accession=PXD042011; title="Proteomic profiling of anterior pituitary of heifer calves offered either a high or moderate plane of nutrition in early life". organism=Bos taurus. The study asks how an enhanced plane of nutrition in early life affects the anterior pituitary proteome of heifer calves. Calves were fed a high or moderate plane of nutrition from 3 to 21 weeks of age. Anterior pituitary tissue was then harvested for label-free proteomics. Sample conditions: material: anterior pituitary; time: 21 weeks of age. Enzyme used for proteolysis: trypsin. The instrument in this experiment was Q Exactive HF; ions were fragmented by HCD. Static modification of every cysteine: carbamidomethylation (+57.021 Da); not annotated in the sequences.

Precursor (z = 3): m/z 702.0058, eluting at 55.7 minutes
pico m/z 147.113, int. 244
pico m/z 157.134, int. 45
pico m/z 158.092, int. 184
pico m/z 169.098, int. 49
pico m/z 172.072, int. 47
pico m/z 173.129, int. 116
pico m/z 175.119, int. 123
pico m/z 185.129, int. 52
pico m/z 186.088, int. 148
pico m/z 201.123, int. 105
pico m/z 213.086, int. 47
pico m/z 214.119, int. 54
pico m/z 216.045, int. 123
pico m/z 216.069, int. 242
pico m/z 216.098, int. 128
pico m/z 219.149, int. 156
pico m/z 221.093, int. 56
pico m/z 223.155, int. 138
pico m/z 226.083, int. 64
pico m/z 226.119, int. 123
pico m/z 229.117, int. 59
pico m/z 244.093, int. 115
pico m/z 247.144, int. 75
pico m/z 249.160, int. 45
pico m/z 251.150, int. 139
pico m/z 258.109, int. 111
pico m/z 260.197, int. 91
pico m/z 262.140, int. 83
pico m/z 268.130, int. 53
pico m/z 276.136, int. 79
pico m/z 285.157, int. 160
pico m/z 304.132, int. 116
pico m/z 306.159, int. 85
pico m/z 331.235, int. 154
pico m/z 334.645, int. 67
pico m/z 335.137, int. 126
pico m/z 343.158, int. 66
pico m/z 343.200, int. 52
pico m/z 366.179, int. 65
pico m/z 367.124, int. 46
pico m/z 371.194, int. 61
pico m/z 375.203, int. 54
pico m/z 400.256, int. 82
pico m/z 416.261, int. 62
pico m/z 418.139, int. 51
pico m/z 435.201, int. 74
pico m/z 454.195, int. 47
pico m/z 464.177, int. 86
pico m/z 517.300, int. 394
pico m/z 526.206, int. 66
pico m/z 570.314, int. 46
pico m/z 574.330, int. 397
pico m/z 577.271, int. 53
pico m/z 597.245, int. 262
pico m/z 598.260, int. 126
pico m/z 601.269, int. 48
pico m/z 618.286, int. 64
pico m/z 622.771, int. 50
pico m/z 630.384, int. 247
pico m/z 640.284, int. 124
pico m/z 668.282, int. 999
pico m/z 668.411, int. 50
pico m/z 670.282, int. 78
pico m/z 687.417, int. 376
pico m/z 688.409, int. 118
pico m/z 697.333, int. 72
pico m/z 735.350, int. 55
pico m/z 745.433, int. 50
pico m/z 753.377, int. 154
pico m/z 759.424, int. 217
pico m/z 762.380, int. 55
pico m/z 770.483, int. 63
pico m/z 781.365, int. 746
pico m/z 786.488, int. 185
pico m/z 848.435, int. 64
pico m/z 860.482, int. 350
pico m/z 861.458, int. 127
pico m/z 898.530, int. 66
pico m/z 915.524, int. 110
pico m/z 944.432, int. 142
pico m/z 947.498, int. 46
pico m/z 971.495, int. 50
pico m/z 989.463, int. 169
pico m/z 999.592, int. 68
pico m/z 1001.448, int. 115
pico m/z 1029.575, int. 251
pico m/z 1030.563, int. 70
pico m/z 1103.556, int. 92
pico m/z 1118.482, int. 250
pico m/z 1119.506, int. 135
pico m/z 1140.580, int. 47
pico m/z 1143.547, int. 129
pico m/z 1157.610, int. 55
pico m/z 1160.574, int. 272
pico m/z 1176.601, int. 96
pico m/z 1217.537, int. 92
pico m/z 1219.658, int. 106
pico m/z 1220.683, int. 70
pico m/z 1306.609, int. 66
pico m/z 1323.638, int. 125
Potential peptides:
* HIDCAAIYGNETEIGEALK, 0.99
Formula: C90H142N24O32S | Calculated mass: 2102.9943 Da | Mass error: +0.6 ppm | Share of listed intensity explained: 50% | Bond coverage: 15 of 18 | Source protein: Aldo-keto reductase family 1 member A1 (AKR1A1, Q3ZCJ2) | Location: 43-61 | Measured neutral mass: 2102.996 Da | Order taken from the database: H1-I2, N10-E11, G15-E16
Ions assigned: 147.113 -> y1; 260.197 -> y2; 331.235 -> y3; 517.300 -> y5; 630.384 -> y6; 759.424 -> y7; 860.482 -> y8; 1103.556 -> y10; 1160.574 -> y11; 1323.638 -> y12; 251.150 -> b2; 366.179 -> b3; 526.206 -> b4; 597.245 -> b5; 668.282 -> b6; 334.645 -> b6²⁺; 781.365 -> b7; 944.432 -> b8; 1001.448 -> b9; 622.771 -> b11²⁺; 971.495 -> y9-H2O; 1143.547 -> y11-NH3; 1306.609 -> y12-NH3; 223.155 -> a2; 640.284 -> a6; 157.134 -> internal AI-CO; 172.072 -> internal GN; 185.129 -> internal AI; 201.123 -> internal ID-CO; 216.098 -> internal NE-CO; 221.093 -> internal YG; 226.083 -> internal NE-H2O; 229.117 -> internal ID; 244.093 -> internal NE; 258.109 -> internal GEA; 335.137 -> internal YGN; 371.194 -> internal IGEA; 418.139 -> internal DCAA; 464.177 -> internal YGNE
Looks chimeric with: VFQNEVLGTLQR, 2+, precursor 702.39. Ions: 175.119 -> y1; 247.144 -> b2; 375.203 -> b3; 416.261 -> y3; 574.330 -> y5; 618.286 -> b5; 687.417 -> y6; 786.488 -> y7; 915.524 -> y8; 1029.575 -> y9